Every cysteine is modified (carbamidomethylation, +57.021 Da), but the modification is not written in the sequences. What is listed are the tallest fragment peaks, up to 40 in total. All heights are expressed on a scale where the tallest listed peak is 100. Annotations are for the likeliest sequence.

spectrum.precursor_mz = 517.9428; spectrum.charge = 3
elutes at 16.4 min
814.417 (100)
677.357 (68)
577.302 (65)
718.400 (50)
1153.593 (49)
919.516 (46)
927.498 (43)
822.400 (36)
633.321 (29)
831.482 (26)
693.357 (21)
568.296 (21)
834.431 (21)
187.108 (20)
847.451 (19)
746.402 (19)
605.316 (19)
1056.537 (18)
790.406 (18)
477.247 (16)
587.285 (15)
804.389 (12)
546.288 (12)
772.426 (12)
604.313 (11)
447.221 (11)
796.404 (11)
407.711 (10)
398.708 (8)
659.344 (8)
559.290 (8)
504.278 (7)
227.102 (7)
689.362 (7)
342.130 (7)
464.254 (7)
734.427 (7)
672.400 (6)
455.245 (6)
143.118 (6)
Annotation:
477.247  y4
677.357  y6 +TV
814.417  y7 +H
407.711  y7++
927.498  y8 +L
464.254  y8++
1056.537  y9 +E
1153.593  y10 +P
577.302  y10++
689.362  b13++
559.290  y5-NH3
659.344  y6-H2O
796.404  y7-H2O
398.708  y7-H2O++
455.245  y8-H2O++
568.296  y10-H2O++
143.118  a2
227.102  internal PE
342.130  internal DPE
Proposed sequence: VAIDPELHTVNSTR
Conf.: 0.99
Modified residues: none
Chemical formula: C66H110N20O23
Calculated monoisotopic mass: 1550.8053 Da
Precursor mass error: +0.8 ppm
Backbone bonds with an ion: 7 of 13
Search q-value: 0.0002
Source protein: Uncharacterized protein (PPAR00522_LOCUS9741, A0A7S0YCZ1)
Position in protein: 17-30
Observed mass: 1550.807 Da
Residues whose order the peaks leave open: V1-D4, T9-V10, N11-T13
Apparently also in the isolation window: DVEFVNDAK/2 at m/z 518.75, with y4 447.221, y5 546.288, y6 693.357, y7 822.400

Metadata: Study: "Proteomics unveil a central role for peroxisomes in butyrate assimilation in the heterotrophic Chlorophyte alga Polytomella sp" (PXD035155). The analysed material came from Polytomella sp. SAG 198.80. Sample conditions: strain: SAG 198.80; material: cells; medium: HBP medium with butyrate (1 gC/L); time: exponential growth phase. The proteins were cleaved with trypsin. Instrument: Q Exactive HF.